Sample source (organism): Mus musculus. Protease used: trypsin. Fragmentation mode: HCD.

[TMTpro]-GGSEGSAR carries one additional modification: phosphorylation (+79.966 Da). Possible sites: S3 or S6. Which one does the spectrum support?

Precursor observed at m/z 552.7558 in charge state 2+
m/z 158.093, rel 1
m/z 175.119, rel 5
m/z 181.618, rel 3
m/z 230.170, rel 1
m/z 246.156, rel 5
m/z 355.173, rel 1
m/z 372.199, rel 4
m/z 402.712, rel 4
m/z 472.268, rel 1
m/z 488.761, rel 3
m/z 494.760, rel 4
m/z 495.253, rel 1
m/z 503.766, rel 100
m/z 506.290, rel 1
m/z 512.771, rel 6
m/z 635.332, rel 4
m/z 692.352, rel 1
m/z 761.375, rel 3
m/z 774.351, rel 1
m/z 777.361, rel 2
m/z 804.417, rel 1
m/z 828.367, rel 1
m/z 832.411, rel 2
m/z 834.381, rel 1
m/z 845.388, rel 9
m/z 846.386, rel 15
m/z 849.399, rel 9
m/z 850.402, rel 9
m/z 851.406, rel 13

Ion(s) b3 at 506.290, b4 at 635.332 and b5 at 692.352: match for S6, no match for S3. S6 carries the modification: [TMTpro]-GGSEGS[Phospho]AR.

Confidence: confident
Labelled peaks:
  158.09 y1-NH3
  175.12 y1
  246.16 y2
  372.20 y4-H3PO4
  503.77 parent-H3PO4++
  506.29 b3
  635.33 b4
  692.35 b5
  761.38 b6-H3PO4
  832.41 b7-H3PO4